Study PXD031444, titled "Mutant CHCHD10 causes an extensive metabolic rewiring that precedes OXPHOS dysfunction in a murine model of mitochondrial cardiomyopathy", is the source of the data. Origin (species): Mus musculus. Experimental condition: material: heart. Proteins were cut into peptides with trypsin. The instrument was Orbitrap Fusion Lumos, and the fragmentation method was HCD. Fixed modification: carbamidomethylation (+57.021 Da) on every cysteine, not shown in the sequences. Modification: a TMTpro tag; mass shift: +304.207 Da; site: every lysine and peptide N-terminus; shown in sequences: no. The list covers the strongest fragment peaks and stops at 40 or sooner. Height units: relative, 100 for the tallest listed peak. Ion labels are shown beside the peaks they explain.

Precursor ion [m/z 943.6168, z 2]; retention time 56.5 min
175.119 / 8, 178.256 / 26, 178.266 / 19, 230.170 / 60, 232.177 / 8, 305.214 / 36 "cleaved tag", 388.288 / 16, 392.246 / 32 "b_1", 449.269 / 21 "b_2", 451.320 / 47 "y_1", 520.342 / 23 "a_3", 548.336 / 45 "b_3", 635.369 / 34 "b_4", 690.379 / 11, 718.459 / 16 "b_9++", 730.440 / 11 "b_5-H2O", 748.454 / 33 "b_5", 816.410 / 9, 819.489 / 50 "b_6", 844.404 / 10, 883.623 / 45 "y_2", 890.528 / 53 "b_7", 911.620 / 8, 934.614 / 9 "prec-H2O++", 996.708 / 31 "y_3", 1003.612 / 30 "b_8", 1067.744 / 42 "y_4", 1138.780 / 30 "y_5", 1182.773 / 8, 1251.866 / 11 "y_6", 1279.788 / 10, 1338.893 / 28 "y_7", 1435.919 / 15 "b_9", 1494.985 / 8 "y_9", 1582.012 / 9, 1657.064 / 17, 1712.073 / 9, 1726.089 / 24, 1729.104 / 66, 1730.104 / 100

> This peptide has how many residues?
Number of residues: 10.

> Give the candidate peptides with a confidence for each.
SGVSLAALKK
Confidence in the match: high